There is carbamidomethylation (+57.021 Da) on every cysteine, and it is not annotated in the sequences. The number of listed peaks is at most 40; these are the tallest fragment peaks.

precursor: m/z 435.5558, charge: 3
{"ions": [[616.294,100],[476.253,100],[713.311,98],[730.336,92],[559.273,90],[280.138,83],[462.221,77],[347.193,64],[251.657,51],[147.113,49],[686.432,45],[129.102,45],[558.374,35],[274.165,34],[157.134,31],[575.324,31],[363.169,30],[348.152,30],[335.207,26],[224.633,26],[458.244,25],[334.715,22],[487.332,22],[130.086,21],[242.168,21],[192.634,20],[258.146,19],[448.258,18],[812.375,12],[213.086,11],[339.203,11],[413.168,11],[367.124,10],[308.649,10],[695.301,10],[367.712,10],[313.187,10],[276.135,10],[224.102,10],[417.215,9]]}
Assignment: M[Oxidation]KSLVNGPDAEK 99%
Precursor error: +1.0 ppm
Share of listed intensity explained: 70%
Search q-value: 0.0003
Measured neutral mass: 1303.646 Da
Stretches of unproven order: M1-K2, A10-E11
Peak labels: y1-H2O (129.102), y1-NH3 (130.086), y1 (147.113), PD internal (213.086), y2-H2O (258.146), b2 (276.135), y5++ (280.138), y6++ (308.649), y3 (347.193), b3 (363.169), PDAE internal (413.168), a4 (448.258), b4-H2O (458.244), y4 (462.221), b4 (476.253), y5 (559.273), b5 (575.324), y6 (616.294), y7-NH3 (713.311), y7 (730.336), y8-NH3 (812.375)

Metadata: Proteins were cut into peptides with trypsin. Fragmentation: HCD.